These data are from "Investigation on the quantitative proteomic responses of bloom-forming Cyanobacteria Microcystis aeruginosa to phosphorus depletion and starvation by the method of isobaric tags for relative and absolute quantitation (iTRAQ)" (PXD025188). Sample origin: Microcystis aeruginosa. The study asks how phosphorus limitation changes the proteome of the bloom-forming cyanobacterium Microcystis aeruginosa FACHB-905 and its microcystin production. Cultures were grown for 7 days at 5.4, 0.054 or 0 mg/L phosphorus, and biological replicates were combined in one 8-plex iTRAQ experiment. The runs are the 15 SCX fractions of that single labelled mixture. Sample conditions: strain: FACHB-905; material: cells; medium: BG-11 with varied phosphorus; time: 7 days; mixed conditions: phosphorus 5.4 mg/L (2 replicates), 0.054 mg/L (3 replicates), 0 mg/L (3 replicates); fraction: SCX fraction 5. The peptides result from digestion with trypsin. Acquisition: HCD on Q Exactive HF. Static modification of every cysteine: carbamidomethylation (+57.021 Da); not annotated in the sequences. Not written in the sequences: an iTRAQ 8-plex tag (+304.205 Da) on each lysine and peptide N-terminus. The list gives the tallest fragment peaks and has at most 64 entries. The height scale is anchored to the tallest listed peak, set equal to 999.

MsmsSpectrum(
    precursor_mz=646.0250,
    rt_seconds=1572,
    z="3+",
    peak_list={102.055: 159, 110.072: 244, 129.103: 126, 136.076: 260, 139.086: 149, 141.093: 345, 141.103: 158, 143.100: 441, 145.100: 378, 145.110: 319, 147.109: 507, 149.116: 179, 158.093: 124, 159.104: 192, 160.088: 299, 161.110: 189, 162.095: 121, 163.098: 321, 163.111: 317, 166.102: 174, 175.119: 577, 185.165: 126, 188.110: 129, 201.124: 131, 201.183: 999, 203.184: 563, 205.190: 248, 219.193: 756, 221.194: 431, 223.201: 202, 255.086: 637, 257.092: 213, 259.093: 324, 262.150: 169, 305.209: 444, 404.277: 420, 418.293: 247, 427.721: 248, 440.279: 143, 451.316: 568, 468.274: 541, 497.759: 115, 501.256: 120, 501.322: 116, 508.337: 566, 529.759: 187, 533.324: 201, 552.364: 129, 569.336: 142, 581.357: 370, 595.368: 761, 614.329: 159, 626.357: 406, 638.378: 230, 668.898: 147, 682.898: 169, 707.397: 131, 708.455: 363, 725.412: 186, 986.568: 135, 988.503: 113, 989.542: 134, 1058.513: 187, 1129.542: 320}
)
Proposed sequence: YLGSM(ox)EGAVLSGK, near certain, 99%
Mods: oxidation on M5
Chemical formula: C71[13C]14H142N20[15N]2O26S
Theoretical neutral mass: 1935.0597 Da
Mass error: -3.4 ppm
Share of listed intensity explained: 28%
Cleavages seen: 10 of 12
Taxon: Microcystis aeruginosa
Order not shown by the fragments: M5-G7
Peaks accounted for: 451.316 (y1) | 508.337 (y2) | 595.368 (y3) | 708.455 (y4) | 468.274 (b1) | 581.357 (b2) | 638.378 (b3) | 725.412 (b4) | 1058.513 (b7) | 1129.542 (b8) | 707.397 (b4-H2O) | 440.279 (a1) | 102.055 (imm(E)) | 136.076 (imm(Y)) | 305.209 (cleaved tag)